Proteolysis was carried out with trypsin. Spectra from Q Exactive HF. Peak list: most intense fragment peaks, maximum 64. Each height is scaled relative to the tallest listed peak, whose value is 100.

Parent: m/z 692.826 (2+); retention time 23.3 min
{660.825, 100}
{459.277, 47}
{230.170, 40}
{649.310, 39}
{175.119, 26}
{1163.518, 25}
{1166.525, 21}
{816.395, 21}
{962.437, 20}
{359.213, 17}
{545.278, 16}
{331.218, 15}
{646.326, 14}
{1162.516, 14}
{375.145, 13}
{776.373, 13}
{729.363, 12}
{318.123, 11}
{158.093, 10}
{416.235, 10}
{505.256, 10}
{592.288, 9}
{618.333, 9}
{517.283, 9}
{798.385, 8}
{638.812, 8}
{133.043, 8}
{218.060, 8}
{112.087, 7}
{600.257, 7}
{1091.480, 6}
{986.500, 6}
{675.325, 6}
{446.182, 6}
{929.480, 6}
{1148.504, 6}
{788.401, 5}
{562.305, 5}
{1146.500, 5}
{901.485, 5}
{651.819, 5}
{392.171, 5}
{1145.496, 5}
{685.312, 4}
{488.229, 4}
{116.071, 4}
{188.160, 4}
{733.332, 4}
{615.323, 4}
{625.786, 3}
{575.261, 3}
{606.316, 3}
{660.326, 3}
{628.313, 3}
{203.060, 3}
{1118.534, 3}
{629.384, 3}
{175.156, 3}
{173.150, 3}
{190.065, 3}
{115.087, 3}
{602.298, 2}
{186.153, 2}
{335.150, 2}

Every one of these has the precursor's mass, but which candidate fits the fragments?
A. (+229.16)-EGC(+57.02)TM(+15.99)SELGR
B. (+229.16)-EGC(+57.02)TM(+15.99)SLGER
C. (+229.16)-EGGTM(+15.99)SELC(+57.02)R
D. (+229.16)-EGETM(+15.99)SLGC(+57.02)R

Select D ((+229.16)-EGETM(+15.99)SLGC(+57.02)R).

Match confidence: 0.99
Identified fragments:
ion	m/z
y1	175.119
y2	335.150
y3	392.171
y4	505.256
y5	592.288
b1	359.213
b2	416.235
b3	545.278
b4	646.326
y1-NH3	158.093
y2-NH3	318.123
y3-NH3	375.145
y4-NH3	488.229
y5-NH3	575.261
y6-CH4SO	675.325
y7-CH4SO	776.373
y9-CH4SO	962.437
b4-H2O	628.313
b5-CH4SO	729.363
b6-CH4SO	816.395
b7-CH4SO	929.480
b8-CH4SO	986.500
a1	331.218
a3	517.283
a4	618.333
parent-CH4SO++	660.825
imm. R-NH3	112.087
imm. C(cam)	133.043
tag ion	230.170